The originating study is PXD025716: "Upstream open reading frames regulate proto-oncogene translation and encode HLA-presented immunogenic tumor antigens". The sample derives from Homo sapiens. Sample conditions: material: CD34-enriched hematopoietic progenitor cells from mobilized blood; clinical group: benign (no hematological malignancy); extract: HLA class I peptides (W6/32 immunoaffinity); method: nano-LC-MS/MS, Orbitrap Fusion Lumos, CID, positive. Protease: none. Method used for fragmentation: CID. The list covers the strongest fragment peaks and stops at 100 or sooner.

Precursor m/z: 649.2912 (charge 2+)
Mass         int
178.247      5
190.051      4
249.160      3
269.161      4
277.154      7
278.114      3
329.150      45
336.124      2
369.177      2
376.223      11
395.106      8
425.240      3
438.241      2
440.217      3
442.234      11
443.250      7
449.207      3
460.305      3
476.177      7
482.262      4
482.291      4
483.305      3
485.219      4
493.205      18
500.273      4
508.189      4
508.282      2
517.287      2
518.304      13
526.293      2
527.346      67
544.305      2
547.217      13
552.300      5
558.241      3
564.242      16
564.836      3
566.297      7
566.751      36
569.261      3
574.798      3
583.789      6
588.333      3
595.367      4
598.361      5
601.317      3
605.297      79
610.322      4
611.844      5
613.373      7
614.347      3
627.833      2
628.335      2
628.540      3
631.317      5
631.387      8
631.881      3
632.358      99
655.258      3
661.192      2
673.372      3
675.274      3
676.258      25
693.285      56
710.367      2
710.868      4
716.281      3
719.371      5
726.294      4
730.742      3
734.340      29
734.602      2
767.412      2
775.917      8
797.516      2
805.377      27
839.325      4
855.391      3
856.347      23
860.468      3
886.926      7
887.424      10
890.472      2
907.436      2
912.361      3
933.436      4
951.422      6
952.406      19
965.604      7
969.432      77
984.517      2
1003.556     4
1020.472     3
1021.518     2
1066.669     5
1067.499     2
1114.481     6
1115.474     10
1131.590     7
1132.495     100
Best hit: NYSGAAEYLYF
Match confidence: 99%
Modified residues: none
Molecular formula: C62H80N12O19
Bond coverage: 8 of 10
Taxon: Homo sapiens
Observed mass: 1296.568 Da
Residues the ladder does not order: N1-Y2, G4-A5
Assigned peaks:
329.150: y2
442.234: y3
605.297: y4
734.340: y5
805.377: y6
933.436: y8
1020.472: y9
278.114: b2
493.205: b5
564.242: b6
693.285: b7
856.347: b8
969.432: b9
1132.495: b10
476.177: b5-NH3
547.217: b6-NH3
675.274: b7-H2O
676.258: b7-NH3
839.325: b8-NH3
951.422: b9-H2O
952.406: b9-NH3
1114.481: b10-H2O
1115.474: b10-NH3
249.160: internal YL-CO
277.154: internal YL
440.217: internal YLY
569.261: internal EYLY